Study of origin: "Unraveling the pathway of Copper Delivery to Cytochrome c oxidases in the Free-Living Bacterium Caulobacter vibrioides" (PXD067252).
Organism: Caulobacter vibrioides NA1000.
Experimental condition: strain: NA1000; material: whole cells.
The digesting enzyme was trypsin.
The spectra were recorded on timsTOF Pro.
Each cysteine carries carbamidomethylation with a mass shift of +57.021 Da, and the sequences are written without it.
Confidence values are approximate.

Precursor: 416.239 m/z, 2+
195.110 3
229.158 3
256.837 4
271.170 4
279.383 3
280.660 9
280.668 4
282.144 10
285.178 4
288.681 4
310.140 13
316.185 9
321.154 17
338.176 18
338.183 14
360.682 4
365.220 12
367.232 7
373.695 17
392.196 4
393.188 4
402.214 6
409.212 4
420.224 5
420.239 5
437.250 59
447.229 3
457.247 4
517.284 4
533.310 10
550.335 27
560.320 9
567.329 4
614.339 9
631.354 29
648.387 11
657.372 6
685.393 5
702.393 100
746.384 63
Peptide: LD[Dehydrated]AIVYR - 85%; something unlisted - 15%
Modifications: dehydration on D2
Matched intensity: 27%
Backbone bonds with an ion: 3 of 6
Source protein: Small ribosomal subunit protein uS4 (rpsD, B8H053)
Organism: Caulobacter vibrioides
Measured neutral mass: 830.463 Da
Identified fragments: 338.183 [y2], 437.250 [y3], 550.335 [y4], 282.144 [b3], 321.154 [y2-NH3], 420.224 [y3-NH3], 533.310 [y4-NH3]